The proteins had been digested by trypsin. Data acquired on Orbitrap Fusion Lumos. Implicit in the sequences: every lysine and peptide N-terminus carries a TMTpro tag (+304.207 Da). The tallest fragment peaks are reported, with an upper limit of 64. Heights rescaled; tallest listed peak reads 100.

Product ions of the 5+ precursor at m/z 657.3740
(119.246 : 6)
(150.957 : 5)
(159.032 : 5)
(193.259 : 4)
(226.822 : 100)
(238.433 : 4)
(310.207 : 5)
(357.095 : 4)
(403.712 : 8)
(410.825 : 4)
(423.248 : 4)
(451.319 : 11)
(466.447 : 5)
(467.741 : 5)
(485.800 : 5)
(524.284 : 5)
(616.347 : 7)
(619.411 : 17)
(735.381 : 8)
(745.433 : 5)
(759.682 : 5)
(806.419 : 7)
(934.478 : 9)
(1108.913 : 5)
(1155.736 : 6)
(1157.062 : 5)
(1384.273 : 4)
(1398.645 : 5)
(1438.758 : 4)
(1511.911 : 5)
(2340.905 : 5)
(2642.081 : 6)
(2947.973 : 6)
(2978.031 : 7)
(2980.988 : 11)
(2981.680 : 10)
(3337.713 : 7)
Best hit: SLDDAQIALAVINTTYASQIGLTPAK
Confidence: possible
Could also be: none in contention
Measured neutral mass: 3281.834 Da
Interpreted peaks:
(119.246 : 6) n/a
(150.957 : 5) n/a
(159.032 : 5) n/a
(193.259 : 4) n/a
(226.822 : 100) n/a
(238.433 : 4) n/a
(310.207 : 5) y3^2
(357.095 : 4) n/a
(403.712 : 8) n/a
(410.825 : 4) n/a
(423.248 : 4) n/a
(451.319 : 11) y1
(466.447 : 5) n/a
(467.741 : 5) n/a
(485.800 : 5) n/a
(524.284 : 5) n/a
(616.347 : 7) n/a
(619.411 : 17) y3
(735.381 : 8) b4
(745.433 : 5) n/a
(759.682 : 5) n/a
(806.419 : 7) b5
(934.478 : 9) b6
(1108.913 : 5) n/a
(1155.736 : 6) n/a
(1157.062 : 5) n/a
(1384.273 : 4) n/a
(1398.645 : 5) n/a
(1438.758 : 4) n/a
(1511.911 : 5) n/a
(2340.905 : 5) n/a
(2642.081 : 6) n/a
(2947.973 : 6) n/a
(2978.031 : 7) n/a
(2980.988 : 11) n/a
(2981.680 : 10) n/a
(3337.713 : 7) n/a